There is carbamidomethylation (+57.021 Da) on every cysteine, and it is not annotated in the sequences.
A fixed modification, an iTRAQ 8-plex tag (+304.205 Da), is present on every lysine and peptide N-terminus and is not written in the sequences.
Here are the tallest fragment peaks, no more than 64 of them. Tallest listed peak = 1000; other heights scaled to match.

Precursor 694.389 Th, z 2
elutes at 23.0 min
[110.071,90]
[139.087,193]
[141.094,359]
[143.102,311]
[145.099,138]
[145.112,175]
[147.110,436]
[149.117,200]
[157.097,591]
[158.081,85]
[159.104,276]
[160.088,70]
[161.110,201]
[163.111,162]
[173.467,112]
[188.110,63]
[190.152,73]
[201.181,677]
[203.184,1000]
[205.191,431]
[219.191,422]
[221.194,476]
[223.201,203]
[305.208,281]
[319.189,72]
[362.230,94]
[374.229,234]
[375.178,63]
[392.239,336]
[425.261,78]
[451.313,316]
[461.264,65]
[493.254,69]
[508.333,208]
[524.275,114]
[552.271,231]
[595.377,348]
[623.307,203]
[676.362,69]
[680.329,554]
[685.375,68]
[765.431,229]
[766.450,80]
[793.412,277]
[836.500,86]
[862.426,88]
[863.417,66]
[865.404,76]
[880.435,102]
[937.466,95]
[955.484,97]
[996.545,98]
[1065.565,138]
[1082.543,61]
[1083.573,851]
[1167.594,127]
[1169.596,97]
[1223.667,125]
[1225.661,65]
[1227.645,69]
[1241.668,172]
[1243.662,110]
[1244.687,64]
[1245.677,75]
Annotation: [(451.313, "y1"), (508.333, "y2"), (595.377, "y3"), (836.500, "y6"), (996.545, "y7"), (392.239, "b1"), (552.271, "b2"), (623.307, "b3"), (680.329, "b4"), (793.412, "b5"), (880.435, "b6"), (937.466, "b7"), (374.229, "y5-H2O++"), (862.426, "b6-H2O"), (524.275, "a2"), (685.375, "p-H2O++"), (305.208, "cleaved tag")]
Candidate peptides:
1. SCAGISGK, 99%
Mods: only the fixed ones
Theoretical neutral mass: 1386.7751 Da
Intensity explained: 27%
Backbone bonds with an ion: 7 of 7
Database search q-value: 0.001
Observed mass: 1386.763 Da
Residues the ladder does not order: none

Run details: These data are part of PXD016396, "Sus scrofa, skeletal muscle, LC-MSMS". The sample was taken from Sus scrofa domesticus. Muscle lysed in SDS/urea buffer with PMSF, reduced with TCEP, alkylated with iodoacetamide, trypsin digested, iTRAQ 8-plex labelled, pooled and fractionated; nano-LC-MS/MS on an Orbitrap instrument. Conditions of this sample: run type: fraction series; strain: Duroc x Landrace x Large White crossbred; material: longissimus dorsi skeletal muscle; multiplexed diets: control (1.31% lysine), lysine deficiency (0.83% lysine), lysine rescue, pooled reference; fraction: 12. The digest was prepared with trypsin. Mass spectrometer Orbitrap Fusion, fragmentation HCD.